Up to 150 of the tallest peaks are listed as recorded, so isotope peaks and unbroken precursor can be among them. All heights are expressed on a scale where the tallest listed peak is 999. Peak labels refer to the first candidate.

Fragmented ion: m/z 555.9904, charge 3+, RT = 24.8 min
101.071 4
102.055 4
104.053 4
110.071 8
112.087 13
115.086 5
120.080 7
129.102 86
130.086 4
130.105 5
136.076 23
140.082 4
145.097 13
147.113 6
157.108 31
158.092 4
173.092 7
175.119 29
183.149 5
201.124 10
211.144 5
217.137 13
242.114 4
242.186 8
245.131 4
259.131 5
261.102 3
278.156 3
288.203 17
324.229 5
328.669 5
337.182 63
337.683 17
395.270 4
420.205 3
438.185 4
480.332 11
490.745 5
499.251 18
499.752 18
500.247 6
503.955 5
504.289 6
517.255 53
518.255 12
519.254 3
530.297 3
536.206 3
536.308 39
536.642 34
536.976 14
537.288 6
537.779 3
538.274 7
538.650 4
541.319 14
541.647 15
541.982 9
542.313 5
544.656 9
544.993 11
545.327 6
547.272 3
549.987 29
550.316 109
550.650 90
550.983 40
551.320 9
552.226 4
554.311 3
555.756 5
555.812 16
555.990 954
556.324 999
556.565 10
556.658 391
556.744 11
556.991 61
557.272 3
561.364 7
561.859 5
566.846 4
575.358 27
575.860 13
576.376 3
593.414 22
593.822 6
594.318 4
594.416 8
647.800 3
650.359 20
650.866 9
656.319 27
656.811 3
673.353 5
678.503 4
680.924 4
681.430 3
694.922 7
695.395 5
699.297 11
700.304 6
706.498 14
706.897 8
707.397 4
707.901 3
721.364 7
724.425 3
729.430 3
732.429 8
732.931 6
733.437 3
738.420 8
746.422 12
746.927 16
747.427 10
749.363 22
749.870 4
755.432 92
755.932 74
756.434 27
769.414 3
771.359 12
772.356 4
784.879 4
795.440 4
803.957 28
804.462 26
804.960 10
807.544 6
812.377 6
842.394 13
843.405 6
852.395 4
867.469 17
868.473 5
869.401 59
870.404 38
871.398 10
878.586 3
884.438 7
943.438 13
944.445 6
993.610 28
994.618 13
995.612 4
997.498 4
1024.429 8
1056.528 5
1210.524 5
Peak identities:
175.119: y1 +R
420.205: y4 +AAC
517.255: y5 +P
259.131: y5++
673.353: y6 +R
337.182: y6++
593.822: y11++
650.359: y12++ +L
755.432: y14++ +PL
503.955: y14+++
480.332: b4
593.414: b5 +L
706.498: b6 +L
807.544: b7 +T
878.586: b8 +A
993.610: b9 +D
575.358: b10++ +R
694.922: b13++ +PAA
746.422: b14++ +C
157.108: y1-H2O
158.092: y1-NH3
261.102: y2-NH3
328.669: y6-NH3++
771.359: y7-NH3
842.394: y8-NH3
943.438: y9-NH3
1056.528: y10-NH3
288.203: b5-H2O++
395.270: b7-H2O++
566.846: b10-NH3++
678.503: a6
549.987: p-H2O+++
550.316: p-NH3+++
555.990: p+++
145.097: internal TA-CO
173.092: internal TA
183.149: internal PL-CO
211.144: internal PL
324.229: internal PLL
112.087: imm(R-NH3)
337.683: y6++ iso1
504.289: y14+++ iso1
518.255: y5 iso1
519.254: y5 iso2
550.650: p-NH3+++ iso1
550.983: p-NH3+++ iso2
551.320: p-NH3+++ iso3
556.324: p+++ iso1
556.658: p+++ iso2
556.991: p+++ iso3
575.860: b10++ iso1
594.318: y11++ iso1
594.416: b5 iso1
650.866: y12++ iso1
746.927: b14++ iso1
747.427: b14++ iso2
755.932: y14++ iso1
756.434: y14++ iso2
772.356: y7-NH3 iso1
944.445: y9-NH3 iso1
994.618: b9 iso1
Peptide: RPLLLLTADRPAACR
Conf.: 99%
Formula: C72H128N24O19S; Calculated monoisotopic mass: 1664.9508 Da; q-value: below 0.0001; Source protein: 2-succinyl-5-enolpyruvyl-6-hydroxy-3-cyclohexene-1-carboxylate synthase (menD, B2UPN5); Position in protein: 95-109; Precursor neutral mass: 1664.949 Da
Likely interfering peptide: LKGLFNGCMK (2+, m/z 555.80): y1 147.113, b2 242.186, y2 278.156, y4 438.185, y5 552.226, y6 699.297, y7 812.377, y8 869.401, y9 997.498

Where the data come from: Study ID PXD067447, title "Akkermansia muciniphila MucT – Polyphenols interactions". Sample origin: Akkermansia muciniphila ATCC BAA-835. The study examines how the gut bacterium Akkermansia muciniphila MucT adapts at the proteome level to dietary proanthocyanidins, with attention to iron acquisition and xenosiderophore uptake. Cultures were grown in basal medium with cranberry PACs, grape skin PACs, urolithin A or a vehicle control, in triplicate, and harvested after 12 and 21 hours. Sample details: strain: MucT (ATCC BAA-835); material: cells; medium: basal medium; treatment: vehicle control; time: 12 h. The digesting enzyme was trypsin. Fragment spectra were generated by HCD and measured on Orbitrap Exploris 480.